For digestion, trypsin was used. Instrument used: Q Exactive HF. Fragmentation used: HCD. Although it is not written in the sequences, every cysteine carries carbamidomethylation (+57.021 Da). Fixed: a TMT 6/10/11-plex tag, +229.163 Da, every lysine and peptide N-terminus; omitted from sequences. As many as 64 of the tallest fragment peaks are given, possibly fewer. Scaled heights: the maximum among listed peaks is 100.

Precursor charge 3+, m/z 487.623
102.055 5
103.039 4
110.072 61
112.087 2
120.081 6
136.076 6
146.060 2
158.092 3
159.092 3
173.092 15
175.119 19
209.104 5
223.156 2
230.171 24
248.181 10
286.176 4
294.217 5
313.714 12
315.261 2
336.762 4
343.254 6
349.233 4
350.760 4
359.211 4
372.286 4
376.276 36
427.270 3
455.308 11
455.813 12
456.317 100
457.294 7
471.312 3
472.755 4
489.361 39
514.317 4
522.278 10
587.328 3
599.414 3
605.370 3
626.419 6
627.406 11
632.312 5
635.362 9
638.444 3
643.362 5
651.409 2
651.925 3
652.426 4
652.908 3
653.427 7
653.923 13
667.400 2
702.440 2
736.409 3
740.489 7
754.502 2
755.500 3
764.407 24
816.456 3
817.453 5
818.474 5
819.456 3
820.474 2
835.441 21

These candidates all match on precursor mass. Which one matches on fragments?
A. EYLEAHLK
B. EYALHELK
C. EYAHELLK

Answer: A

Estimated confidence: 0.99
Marked peaks:
102.055,immonium E
110.072,immonium H
136.076,immonium Y
230.171,whole tag
313.714,y3++
349.233,y4++
359.211,b1
376.276,y1
489.361,y2
522.278,b2
626.419,y3
635.362,b3
736.409,a4
764.407,b4
835.441,b5